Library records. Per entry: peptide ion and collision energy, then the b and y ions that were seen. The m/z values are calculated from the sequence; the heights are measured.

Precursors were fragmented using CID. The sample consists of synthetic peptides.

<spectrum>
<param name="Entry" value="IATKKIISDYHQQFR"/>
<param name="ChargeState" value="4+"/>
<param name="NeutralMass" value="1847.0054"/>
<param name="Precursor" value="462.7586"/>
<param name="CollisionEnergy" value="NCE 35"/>
<mz_values>175.12 185.13 225.63 239.13 256.85 271.69 285.86 286.18 289.66 293.48 322.19 324.20 328.23 331.82 358.19 384.77 414.27 424.24 428.29 436.22 439.72 450.25 466.93 478.92 485.80 497.23 509.62 521.62 540.75 542.37 555.30 558.64 567.33 578.30 578.98 597.29 635.86 653.83 655.45 699.89 715.36 717.88 768.53 837.45 878.43 1080.49 1133.66</mz_values>
<intensity_values>1 6 1 1 1 1 1 1 2 1 3 1 3 1 4 3 1 4 1 3 72 6 1 2 28 2 2 3 33 7 80 4 2 8 100 17 7 5 4 1 1 10 1 1 1 1 1</intensity_values>
<ann>"y1" "b2" "y3^2" "y5^3" "b7^3" "b5^2" "b8^3" "b3" "y4^2" "y6^3" "y2" "b9^3" "b6^2" "y7^3" "y5^2" "b7^2" "b4" "b11^3" "b8^2" "y10^3" "y6^2" "y3" "b12^3" "y11^3" "b9^2" "y7^2" "b13^3" "y12^3" "y8^2" "b5" "y13^3" "b14^3" "b10^2" "y4" "y14^3" "y9^2" "b11^2" "y10^2" "b6" "b12^2" "y5" "y11^2" "b7" "b14^2" "y6" "y8" "b10"</ann>
</spectrum>

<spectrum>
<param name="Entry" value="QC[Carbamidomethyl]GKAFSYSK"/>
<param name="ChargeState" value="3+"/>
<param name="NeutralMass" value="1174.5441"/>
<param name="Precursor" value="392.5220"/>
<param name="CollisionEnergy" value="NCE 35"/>
<mz_values>147.11 199.11 234.14 242.62 273.13 289.10 316.16 346.12 346.66 351.68 390.18 397.21 415.72 444.23 471.71 484.24 524.25 545.25 631.31 692.32 702.35 779.35 830.44 942.41 1029.45</mz_values>
<intensity_values>7 6 10 15 4 7 18 3 7 20 1 13 16 91 8 100 23 2 19 1 8 1 1 1 1</intensity_values>
<ann>"y1" "y3^2" "y2" "y4^2" "b5^2" "b2" "y5^2" "b3" "b6^2" "y6^2" "b7^2" "y3" "y7^2" "y8^2" "b8^2" "y4" "y9^2" "b5" "y5" "b6" "y6" "b7" "y7" "b8" "b9"</ann>
</spectrum>

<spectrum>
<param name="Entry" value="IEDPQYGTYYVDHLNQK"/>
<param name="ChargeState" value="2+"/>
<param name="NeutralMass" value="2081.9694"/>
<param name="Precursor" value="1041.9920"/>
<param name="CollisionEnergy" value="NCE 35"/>
<mz_values>358.16 389.21 455.21 502.30 583.27 590.29 639.36 669.33 746.34 750.86 754.38 791.35 803.36 814.89 847.89 853.45 904.40 920.93 968.94 985.45 1016.52 1067.47 1179.58 1230.53 1280.63 1329.60 1337.65 1444.63 1500.71 1581.69 1628.77 1694.77 1725.82 1808.81 1840.85 1936.87</mz_values>
<intensity_values>3 22 1 13 8 1 53 1 29 8 43 5 8 6 3 29 15 82 15 7 58 13 40 11 21 14 100 9 45 7 2 12 5 6 2 1</intensity_values>
<ann>"b3" "y3" "b4" "y4" "b5" "y9^2" "y5" "y11^2" "b6" "y12^2" "y6" "b13^2" "b7" "y13^2" "b14^2" "y7" "b8" "y15^2" "b16^2" "y16^2" "y8" "b9" "y9" "b10" "y10" "b11" "y11" "b12" "y12" "b13" "y13" "b14" "y14" "b15" "y15" "b16"</ann>
</spectrum>

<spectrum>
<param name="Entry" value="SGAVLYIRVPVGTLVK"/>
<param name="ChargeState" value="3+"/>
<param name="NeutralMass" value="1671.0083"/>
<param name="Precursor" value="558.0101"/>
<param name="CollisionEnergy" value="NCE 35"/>
<mz_values>180.14 216.10 246.18 259.17 315.17 357.23 359.27 406.77 428.25 430.75 460.31 480.29 484.82 517.33 528.81 541.36 578.35 591.31 606.86 616.40 622.89 657.38 679.43 704.40 713.46 728.97 763.46 764.48 793.00 812.52 860.50 959.57 968.63 1056.62 1212.71 1244.77</mz_values>
<intensity_values>1 9 1 1 13 13 1 1 12 16 1 13 10 3 5 20 1 5 2 2 52 3 100 2 20 40 3 20 4 3 2 4 1 1 1 1</intensity_values>
<ann>"y3^2" "b3" "y2" "y5^2" "b4" "y7^2" "y3" "y8^2" "b5" "b8^2" "y4" "b9^2" "y9^2" "y5" "b10^2" "y10^2" "b11^2" "b6" "b12^2" "y6" "y11^2" "b13^2" "y12^2" "b7" "y7" "y13^2" "b15^2" "y14^2" "y15^2" "y8" "b8" "b9" "y9" "b10" "b12" "y11"</ann>
</spectrum>

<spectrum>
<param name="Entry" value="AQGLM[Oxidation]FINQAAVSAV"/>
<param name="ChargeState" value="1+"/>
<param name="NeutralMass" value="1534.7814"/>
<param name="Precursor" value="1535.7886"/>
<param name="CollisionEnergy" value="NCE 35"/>
<mz_values>517.24 517.30 645.36 664.31 759.40 777.40 872.48 891.44 1019.50 1019.55 1090.54 1161.57 1166.59 1260.64 1279.67 1336.69 1347.67 1418.71 1464.75</mz_values>
<intensity_values>1 1 1 3 5 7 1 12 10 10 17 30 2 100 2 4 29 40 2</intensity_values>
<ann>"b5" "y6" "y7" "b6" "y8" "b7" "y9" "b8" "b9" "y10" "b10" "b11" "y11" "b12" "y12" "y13" "b13" "b14" "y14"</ann>
</spectrum>

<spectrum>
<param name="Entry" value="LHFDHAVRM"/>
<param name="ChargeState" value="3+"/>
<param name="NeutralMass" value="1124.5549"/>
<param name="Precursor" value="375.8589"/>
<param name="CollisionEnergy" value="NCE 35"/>
<mz_values>126.08 150.06 203.12 238.64 251.15 257.13 306.16 307.17 325.66 361.17 398.22 405.23 410.71 438.21 476.26 488.76 506.74 513.25 613.32 650.30 721.34 728.35 820.41 875.42</mz_values>
<intensity_values>1 1 1 3 49 1 5 40 33 12 6 30 1 100 45 6 48 7 3 3 1 2 1 1</intensity_values>
<ann>"b2^2" "y1" "y3^2" "y4^2" "b2" "b4^2" "y2" "y5^2" "b5^2" "b6^2" "b3" "y3" "b7^2" "y7^2" "y4" "b8^2" "y8^2" "b4" "y5" "b5" "b6" "y6" "b7" "y7"</ann>
</spectrum>

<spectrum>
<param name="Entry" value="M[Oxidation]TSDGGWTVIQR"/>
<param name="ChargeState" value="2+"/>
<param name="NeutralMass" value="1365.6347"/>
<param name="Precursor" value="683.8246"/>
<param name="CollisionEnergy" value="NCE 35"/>
<mz_values>249.09 303.18 336.12 416.26 430.24 451.15 508.17 515.33 516.27 559.78 565.19 610.31 616.38 751.27 802.46 852.32 859.48 916.50 951.39 1031.53 1064.47 1118.56 1192.53 1219.61</mz_values>
<intensity_values>18 29 2 100 1 12 4 37 10 3 5 3 83 14 26 8 23 47 27 32 13 46 11 5</intensity_values>
<ann>"b2" "y2" "b3" "y3" "y7^2" "b4" "b5" "y4" "y9^2" "y10^2" "b6" "y11^2" "y5" "b7" "y6" "b8" "y7" "y8" "b9" "y9" "b10" "y10" "b11" "y11"</ann>
</spectrum>

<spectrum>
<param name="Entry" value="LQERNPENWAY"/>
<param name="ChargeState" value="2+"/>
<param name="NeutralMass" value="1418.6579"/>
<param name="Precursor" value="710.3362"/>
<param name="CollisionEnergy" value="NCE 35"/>
<mz_values>242.15 253.12 371.19 439.20 491.24 525.24 527.29 553.24 584.28 589.76 619.80 641.34 653.79 682.28 738.39 779.34 867.43 893.38 981.47 1049.48 1167.55 1178.52 1238.59</mz_values>
<intensity_values>1 2 1 5 3 1 9 4 39 1 100 14 1 1 1 11 10 2 16 1 5 4 1</intensity_values>
<ann>"b2" "y2" "b3" "y3" "b8^2" "y8^2" "b4" "y4" "b9^2" "y9^2" "b10^2" "b5" "y10^2" "y5" "b6" "y6" "b7" "y7" "b8" "y8" "b9" "y9" "b10"</ann>
</spectrum>

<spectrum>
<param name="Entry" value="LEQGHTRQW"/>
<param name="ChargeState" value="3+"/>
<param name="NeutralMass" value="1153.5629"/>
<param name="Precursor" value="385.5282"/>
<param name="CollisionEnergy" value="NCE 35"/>
<mz_values>205.10 243.13 245.13 283.14 295.66 333.16 364.19 371.19 392.70 411.71 428.21 456.73 475.74 489.26 521.25 565.27 590.30 727.36 784.38 822.42</mz_values>
<intensity_values>1 31 1 3 1 1 6 4 4 1 1 100 4 2 76 1 5 1 1 1</intensity_values>
<ann>"y1" "b2" "y3^2" "b5^2" "y4^2" "y2" "y5^2" "b3" "y6^2" "b7^2" "b4" "y7^2" "b8^2" "y3" "y8^2" "b5" "y4" "y5" "y6" "b7"</ann>
</spectrum>

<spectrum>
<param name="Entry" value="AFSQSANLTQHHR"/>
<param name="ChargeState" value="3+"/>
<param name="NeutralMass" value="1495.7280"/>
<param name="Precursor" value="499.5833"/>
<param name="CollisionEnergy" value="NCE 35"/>
<mz_values>175.12 219.11 225.12 289.15 306.14 312.18 339.68 396.22 434.20 449.24 453.24 488.76 521.24 532.27 577.30 592.27 593.29 596.30 639.82 661.82 678.34 706.32 713.35 791.43 819.40 905.47 920.45 976.51 1048.51 1185.56 1278.63</mz_values>
<intensity_values>1 6 1 1 1 1 1 1 1 1 1 5 1 8 1 1 1 5 100 1 1 1 1 1 1 1 1 1 1 1 1</intensity_values>
<ann>"y1" "b2" "y3^2" "y4^2" "b3" "y2" "y5^2" "y6^2" "b4" "y3" "y7^2" "y8^2" "b5" "y9^2" "y4" "b6" "b11^2" "y10^2" "y11^2" "b12^2" "y5" "b7" "y12^2" "y6" "b8" "y7" "b9" "y8" "b10" "b11" "y11"</ann>
</spectrum>

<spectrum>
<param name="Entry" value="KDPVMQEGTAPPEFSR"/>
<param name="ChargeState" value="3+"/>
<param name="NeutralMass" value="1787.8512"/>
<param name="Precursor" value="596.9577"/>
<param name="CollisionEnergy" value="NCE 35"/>
<mz_values>171.09 175.12 205.11 244.13 262.15 286.15 318.16 341.18 350.18 366.69 402.21 409.22 440.25 443.21 452.73 481.24 493.73 529.25 538.26 545.76 571.29 577.78 609.79 626.31 635.31 675.31 699.35 732.37 764.36 803.40 807.88 828.39 830.89 885.41 904.45 961.47 986.46 1057.50 1090.52</mz_values>
<intensity_values>1 1 1 2 1 1 3 1 1 93 4 2 3 2 1 2 6 79 2 2 6 8 1 1 19 2 3 100 11 5 1 3 1 2 1 1 3 17 1</intensity_values>
<ann>"b3^2" "y1" "y3^2" "b2" "y2" "b5^2" "y5^2" "b3" "b6^2" "y6^2" "y7^2" "y3" "b4" "b8^2" "y8^2" "y9^2" "b9^2" "b10^2" "y4" "y10^2" "b5" "b11^2" "y11^2" "b12^2" "y5" "y12^2" "b6" "y6" "b14^2" "y7" "b15^2" "b7" "y15^2" "b8" "y8" "y9" "b9" "b10" "y10"</ann>
</spectrum>

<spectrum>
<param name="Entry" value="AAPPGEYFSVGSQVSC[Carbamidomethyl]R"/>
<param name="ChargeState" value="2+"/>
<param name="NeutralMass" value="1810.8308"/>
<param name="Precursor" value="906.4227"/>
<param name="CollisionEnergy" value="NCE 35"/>
<mz_values>335.15 337.19 394.21 422.18 446.72 490.23 521.25 523.25 563.77 645.30 649.31 686.31 736.34 738.33 786.86 793.36 833.38 835.39 892.43 920.41 979.46 1019.48 1076.50 1126.53 1163.54 1289.59 1291.60 1390.66 1418.64 1475.66 1477.70 1572.71 1637.73 1669.76</mz_values>
<intensity_values>1 1 1 1 1 1 1 1 1 1 1 1 1 1 1 4 2 100 1 1 2 3 1 1 1 1 1 1 1 1 1 1 1 1</intensity_values>
<ann>"y2" "b4" "b5" "y3" "y8^2" "y9^2" "y4" "b6" "y10^2" "y11^2" "y5" "b7" "y6" "y13^2" "y14^2" "y7" "b8" "y15^2" "y8" "b9" "y9" "b10" "b11" "y10" "b12" "y11" "b13" "b14" "y12" "y13" "b15" "y14" "b16" "y15"</ann>
</spectrum>

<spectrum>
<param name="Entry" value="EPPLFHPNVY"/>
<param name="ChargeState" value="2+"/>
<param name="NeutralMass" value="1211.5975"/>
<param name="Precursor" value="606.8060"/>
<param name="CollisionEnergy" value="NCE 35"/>
<mz_values>182.08 227.10 281.15 315.16 324.16 361.19 395.19 437.24 445.23 492.25 493.76 516.27 542.28 584.31 629.30 721.37 776.37 818.42 889.46 932.46 986.51 1031.53 1083.56</mz_values>
<intensity_values>35 2 7 1 4 1 1 1 1 15 100 17 2 3 26 3 19 1 3 1 15 3 1</intensity_values>
<ann>"y1" "b2" "y2" "y5^2" "b3" "b6^2" "y3" "b4" "y7^2" "y4" "y8^2" "b9^2" "y9^2" "b5" "y5" "b6" "y6" "b7" "y7" "b8" "y8" "b9" "y9"</ann>
</spectrum>

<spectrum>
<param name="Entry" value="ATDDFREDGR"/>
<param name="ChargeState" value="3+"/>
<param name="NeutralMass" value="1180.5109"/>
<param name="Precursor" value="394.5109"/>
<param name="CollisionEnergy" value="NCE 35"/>
<mz_values>173.09 174.09 175.12 232.14 238.61 288.12 316.66 347.17 353.66 390.19 403.15 418.18 447.71 475.70 476.21 505.22 550.21 555.74 632.31 706.32 779.38</mz_values>
<intensity_values>8 1 1 6 1 2 2 1 1 6 2 1 5 3 2 100 1 11 1 1 1</intensity_values>
<ann>"b2" "y3^2" "y1" "y2" "y4^2" "b3" "y5^2" "y3" "b6^2" "y6^2" "b4" "b7^2" "y7^2" "b8^2" "y4" "y8^2" "b5" "y9^2" "y5" "b6" "y6"</ann>
</spectrum>